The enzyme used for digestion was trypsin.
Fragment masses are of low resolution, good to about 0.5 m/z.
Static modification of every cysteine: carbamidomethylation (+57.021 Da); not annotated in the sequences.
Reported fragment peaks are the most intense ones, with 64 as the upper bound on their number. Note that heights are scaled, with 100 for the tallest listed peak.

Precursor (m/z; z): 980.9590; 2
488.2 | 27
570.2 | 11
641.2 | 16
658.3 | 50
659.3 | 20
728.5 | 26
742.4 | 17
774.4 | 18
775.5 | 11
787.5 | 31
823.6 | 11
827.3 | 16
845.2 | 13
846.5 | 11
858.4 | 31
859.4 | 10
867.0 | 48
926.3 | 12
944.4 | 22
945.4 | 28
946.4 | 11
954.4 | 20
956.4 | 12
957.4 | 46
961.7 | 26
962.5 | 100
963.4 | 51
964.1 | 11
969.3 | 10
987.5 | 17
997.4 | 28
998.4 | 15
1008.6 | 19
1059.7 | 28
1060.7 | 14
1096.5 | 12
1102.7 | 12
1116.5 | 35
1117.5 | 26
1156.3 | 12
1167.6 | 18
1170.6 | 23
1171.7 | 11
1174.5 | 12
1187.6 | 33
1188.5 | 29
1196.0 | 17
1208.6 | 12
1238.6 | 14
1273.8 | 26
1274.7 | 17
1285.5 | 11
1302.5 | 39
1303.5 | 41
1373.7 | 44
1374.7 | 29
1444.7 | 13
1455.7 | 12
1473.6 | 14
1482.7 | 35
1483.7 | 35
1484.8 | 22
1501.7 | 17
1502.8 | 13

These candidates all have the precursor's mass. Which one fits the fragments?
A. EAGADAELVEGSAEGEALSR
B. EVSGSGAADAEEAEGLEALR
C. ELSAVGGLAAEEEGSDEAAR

B = EVSGSGAADAEEAEGLEALR.

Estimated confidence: 99%
Fragment annotation:
ion	m/z
y4	488.2
y6	658.3
y7	787.5
y8	858.4
y9	987.5
y10	1116.5
y11	1187.6
y12	1302.5
y13	1373.7
y14	1444.7
y15	1501.7
y17^2	823.6
y18^2	867.0
b8	659.3
b9	774.4
b10	845.2
b13	1174.5
b14	1303.5
b16	1473.6
y11-NH3	1170.6
b7-H2O	570.2
b8-H2O	641.2
b10-H2O	827.3
b11-H2O	956.4
b14-H2O	1285.5
b16-H2O	1455.7
b9 iso1	775.5
y8 iso1	859.4
y10 iso1	1117.5
y11-NH3 iso1	1171.7
y11 iso1	1188.5
y13 iso1	1374.7
y15 iso1	1502.8